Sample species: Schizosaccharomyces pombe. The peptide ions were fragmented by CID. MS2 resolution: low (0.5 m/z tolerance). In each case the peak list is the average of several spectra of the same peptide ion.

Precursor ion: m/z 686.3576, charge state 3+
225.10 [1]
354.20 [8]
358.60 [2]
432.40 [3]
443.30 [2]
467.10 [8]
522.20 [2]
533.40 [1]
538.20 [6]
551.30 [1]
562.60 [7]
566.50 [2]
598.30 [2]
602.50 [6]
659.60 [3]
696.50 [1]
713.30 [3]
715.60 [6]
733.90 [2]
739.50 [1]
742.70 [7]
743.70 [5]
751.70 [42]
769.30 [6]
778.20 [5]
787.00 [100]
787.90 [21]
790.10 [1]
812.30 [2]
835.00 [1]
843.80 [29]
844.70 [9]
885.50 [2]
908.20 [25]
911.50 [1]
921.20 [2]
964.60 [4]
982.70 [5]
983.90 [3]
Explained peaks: 432.40 y3, 602.50 y5, 715.60 y6, 358.60 y6^2+, 982.70 y9, 751.70 y13^2+, 787.00 y14^2+, 843.80 y15^2+, 908.20 y16^2+, 778.20 y14-H2O^2+, 354.20 b3-H2O
Match: ELEIAENEM[+15.9949]PGLIAVREK (prob. 99%)
Theoretical neutral mass: 2056.0511 Da
Matched intensity: 68%
Cleavages seen: 8 of 17
From protein: Adenosylhomocysteinase (pi047, O13639)
Position in protein: 20-37
Species: Schizosaccharomyces pombe
Stretches of unproven order: E1-L2, E6-M9, P10-L12, A14-V15, R16-K18